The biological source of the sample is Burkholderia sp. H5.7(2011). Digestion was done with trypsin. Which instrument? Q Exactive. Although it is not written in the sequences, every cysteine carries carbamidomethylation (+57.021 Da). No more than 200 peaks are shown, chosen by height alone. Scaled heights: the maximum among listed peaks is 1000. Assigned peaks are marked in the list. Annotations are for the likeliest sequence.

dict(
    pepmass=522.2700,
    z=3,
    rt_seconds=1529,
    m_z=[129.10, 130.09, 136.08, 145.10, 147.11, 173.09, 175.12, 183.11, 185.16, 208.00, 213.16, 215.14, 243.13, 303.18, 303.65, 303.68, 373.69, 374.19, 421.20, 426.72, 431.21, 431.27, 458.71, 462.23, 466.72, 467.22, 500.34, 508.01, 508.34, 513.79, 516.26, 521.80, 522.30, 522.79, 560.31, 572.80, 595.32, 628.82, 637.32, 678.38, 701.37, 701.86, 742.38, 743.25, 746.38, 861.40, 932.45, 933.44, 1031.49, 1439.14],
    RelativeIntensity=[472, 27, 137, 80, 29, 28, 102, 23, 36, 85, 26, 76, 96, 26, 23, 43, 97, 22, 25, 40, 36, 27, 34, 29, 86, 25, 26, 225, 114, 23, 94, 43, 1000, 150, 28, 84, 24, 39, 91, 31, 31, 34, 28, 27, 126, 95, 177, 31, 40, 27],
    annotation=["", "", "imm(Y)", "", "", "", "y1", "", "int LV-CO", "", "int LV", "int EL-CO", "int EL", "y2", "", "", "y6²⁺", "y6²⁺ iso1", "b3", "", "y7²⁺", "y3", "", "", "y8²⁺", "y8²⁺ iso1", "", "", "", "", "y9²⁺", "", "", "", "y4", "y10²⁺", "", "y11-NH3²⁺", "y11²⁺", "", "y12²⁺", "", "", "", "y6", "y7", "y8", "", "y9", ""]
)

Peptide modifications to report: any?
None to report.

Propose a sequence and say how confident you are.
YKELVADGEEKQR
Conf.: confident

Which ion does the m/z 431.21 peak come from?
It is y7²⁺ at m/z 431.21: the last 7 residues (DGEEKQR), charge 2+.

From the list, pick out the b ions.
b3.

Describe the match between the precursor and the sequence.
The m/z should be 522.2704 in theory, so the error is -0.7 ppm.